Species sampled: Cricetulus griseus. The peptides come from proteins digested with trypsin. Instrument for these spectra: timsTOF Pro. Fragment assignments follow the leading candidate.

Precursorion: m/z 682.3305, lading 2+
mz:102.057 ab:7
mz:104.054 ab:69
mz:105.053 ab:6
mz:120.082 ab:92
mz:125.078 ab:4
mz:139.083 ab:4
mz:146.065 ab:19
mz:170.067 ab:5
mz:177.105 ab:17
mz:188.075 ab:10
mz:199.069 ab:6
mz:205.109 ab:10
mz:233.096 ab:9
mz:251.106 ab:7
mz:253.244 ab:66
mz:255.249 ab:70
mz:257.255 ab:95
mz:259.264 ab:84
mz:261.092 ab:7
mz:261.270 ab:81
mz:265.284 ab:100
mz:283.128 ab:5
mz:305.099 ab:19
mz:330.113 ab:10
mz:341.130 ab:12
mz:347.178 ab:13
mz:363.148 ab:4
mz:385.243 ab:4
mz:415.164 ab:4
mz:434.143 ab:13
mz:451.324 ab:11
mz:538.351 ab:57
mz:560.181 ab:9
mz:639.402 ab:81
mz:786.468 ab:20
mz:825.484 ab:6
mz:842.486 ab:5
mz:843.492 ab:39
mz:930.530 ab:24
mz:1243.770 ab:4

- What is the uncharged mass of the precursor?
  Take the m/z, subtract 1.00728, multiply what remains by 2, and you get 1362.646 Da.

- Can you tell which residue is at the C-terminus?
  Lysine, written K.

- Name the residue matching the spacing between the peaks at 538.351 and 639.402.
  Observed 101.051, residue mass 101.048, matched to threonine (T).

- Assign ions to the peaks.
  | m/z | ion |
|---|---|
| 451.324 | y1 +K(+304.21) |
| 538.351 | y2 +S |
| 639.402 | y3 +T |
| 786.468 | y4 +F |
| 843.492 | y5 +G |
| 930.530 | y6 +S |
| 305.099 | b2 +(+42.01)-MM |
| 434.143 | b3 +E |
| 825.484 | y5-H2O |
| 560.181 | b5-H2O |
| 146.065 | a1 |
| 233.096 | int ME-CO |
| 261.092 | int ME |
| 104.054 | imm(M) |
| 120.082 | imm(F) |

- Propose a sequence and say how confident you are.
  1) (+42.01)-MMESGFTSK(+304.21) (0.99)

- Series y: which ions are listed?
  y1, y2, y3, y4, y5 and y6.

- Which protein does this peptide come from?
  Nicotinamide N-methyltransferase (Nnmt, G3I227), residues 1 to 9.

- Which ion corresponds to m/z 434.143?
  Ion b3 is the peak at m/z 434.143: the first 3 residues (MME), charge 1+.